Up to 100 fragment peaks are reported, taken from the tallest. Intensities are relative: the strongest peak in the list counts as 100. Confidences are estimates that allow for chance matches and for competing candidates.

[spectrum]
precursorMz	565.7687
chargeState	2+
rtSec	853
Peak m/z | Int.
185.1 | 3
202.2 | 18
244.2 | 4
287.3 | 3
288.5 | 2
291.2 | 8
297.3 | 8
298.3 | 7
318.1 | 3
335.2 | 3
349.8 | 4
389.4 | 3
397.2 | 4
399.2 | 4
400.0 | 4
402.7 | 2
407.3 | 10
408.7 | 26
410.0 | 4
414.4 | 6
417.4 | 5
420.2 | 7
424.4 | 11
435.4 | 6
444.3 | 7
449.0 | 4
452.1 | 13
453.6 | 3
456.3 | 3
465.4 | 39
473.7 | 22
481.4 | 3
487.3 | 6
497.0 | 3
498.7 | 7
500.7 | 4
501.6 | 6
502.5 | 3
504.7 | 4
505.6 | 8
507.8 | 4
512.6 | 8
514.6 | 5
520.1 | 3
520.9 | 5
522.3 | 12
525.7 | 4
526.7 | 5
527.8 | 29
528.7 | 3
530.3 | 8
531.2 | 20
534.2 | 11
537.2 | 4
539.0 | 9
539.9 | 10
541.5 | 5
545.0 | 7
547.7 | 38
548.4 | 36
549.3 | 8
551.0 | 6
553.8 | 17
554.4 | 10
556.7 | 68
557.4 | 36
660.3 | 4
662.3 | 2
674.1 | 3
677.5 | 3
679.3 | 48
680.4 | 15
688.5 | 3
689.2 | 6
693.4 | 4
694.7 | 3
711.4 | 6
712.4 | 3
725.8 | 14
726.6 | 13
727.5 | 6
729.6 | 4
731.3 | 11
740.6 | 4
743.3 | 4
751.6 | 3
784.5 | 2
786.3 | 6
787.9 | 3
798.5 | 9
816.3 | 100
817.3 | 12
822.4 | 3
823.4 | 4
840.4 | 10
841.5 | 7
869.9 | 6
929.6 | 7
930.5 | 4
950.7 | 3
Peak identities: 291.2 (y3 +SGK), 420.2 (y4 +E), 679.3 (y6 +MQ), 816.3 (y7 +H), 408.7 (y7++), 465.4 (y8++ +I), 522.3 (y9++ +N), 202.2 (b2 +SN), 452.1 (b4 +IH), 711.4 (b6 +MQ), 840.4 (b7 +E), 530.3 (y5-H2O), 531.2 (y5-NH3), 798.5 (y7-H2O), 185.1 (b2-NH3), 297.3 (b3-H2O), 693.4 (b6-H2O), 822.4 (b7-H2O), 823.4 (b7-NH3), 287.3 (a3), 424.4 (a4), 556.7 (parent-H2O++), 680.4 (y6 isotope), 712.4 (b6 isotope), 817.3 (y7 isotope), 841.5 (b7 isotope)
Top hit: SNIHMQESGK - high
Formula: C45H75N15O17S; Bond coverage: 6 of 9; Species: Trypanosoma brucei; Order not shown by the fragments: M5-Q6, S8-K10

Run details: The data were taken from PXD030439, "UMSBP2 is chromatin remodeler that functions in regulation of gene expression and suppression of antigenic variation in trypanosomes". Species: Trypanosoma brucei. The sample: material: cell lysate; treatment: affinity pull-down with TbUMSBP2 bait; extract: high-salt eluate, SDS-PAGE gel band, tryptic digest. Proteins were subjected to digestion with trypsin. Spectra were acquired by CID fragmentation; the instrument was LTQ Orbitrap. Expect fragment mass errors of up to 0.5 m/z.